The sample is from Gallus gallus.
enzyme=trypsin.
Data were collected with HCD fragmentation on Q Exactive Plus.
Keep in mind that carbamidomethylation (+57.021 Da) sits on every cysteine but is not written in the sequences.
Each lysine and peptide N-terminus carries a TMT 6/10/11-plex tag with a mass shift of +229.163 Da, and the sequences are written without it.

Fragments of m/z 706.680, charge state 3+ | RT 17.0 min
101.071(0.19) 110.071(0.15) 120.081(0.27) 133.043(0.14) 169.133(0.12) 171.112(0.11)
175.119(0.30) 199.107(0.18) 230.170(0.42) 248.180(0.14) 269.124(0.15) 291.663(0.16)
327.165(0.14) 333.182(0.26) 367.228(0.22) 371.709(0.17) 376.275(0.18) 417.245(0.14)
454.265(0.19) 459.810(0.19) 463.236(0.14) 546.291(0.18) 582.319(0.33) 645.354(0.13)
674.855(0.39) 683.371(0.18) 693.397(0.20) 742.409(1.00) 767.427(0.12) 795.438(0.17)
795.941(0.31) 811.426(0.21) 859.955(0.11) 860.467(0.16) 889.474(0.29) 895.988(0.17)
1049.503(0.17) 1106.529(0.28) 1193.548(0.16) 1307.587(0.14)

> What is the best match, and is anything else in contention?
HSQTQNSGCFPVELER
Posterior probability: 99%
Close rivals: none

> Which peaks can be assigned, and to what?
y6 742.409; tag ion 230.170; b3 582.319; y1 175.119; y7 889.474; y9 1106.529; imm. F 120.081; b4-H2O^2+ 333.182; b1 367.228; b5 811.426; imm. Q 101.071; b2 454.265; y4 546.291; b4 683.371; y6^2+ 371.709; y8 1049.503; y10 1193.548; b3^2+ 291.663; imm. H 110.071; imm. C(cam) 133.043; y3 417.245; b6^2+ 463.236; y11 1307.587; y5 645.354

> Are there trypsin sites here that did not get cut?
No, none.

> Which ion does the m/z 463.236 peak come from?
m/z: 463.236 | Ion: b6^2+ | Description: the first 6 residues (HSQTQN), charge 2+

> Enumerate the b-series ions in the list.
b1, b2, b3, b4, b5 and b6.